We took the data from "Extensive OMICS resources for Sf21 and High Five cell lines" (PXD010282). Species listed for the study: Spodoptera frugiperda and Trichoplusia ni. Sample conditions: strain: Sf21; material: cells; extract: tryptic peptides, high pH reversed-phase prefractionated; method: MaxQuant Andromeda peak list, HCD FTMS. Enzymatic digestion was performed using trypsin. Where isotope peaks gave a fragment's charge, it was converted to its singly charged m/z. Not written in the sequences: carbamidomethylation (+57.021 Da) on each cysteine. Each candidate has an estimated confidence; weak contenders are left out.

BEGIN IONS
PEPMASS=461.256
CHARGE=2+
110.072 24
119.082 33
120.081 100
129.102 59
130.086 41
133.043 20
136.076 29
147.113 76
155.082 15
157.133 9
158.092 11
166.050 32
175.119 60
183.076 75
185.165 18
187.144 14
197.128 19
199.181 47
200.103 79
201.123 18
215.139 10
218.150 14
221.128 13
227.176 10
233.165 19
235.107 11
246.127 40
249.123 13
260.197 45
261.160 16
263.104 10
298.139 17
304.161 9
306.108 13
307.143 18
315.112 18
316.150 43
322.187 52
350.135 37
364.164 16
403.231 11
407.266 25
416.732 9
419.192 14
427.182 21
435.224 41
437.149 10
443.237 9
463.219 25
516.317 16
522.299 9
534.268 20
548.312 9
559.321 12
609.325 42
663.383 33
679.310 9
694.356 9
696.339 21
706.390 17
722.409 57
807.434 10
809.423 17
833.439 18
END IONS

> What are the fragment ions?
147.113	y1
260.197	y2
407.266	y3
609.325	y5
722.409	y6
200.103	b2
129.102	y1-H2O
130.086	y1-NH3
833.439	y7-NH3
416.732	y7-H2O++
183.076	b2-NH3
298.139	int(LSD-H2O)
316.150	int(LSD)
350.135	int(SDF)
463.219	int(LSDF)
120.081	imm. F

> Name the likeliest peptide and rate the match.
AQLSDFIK [very high, 99%]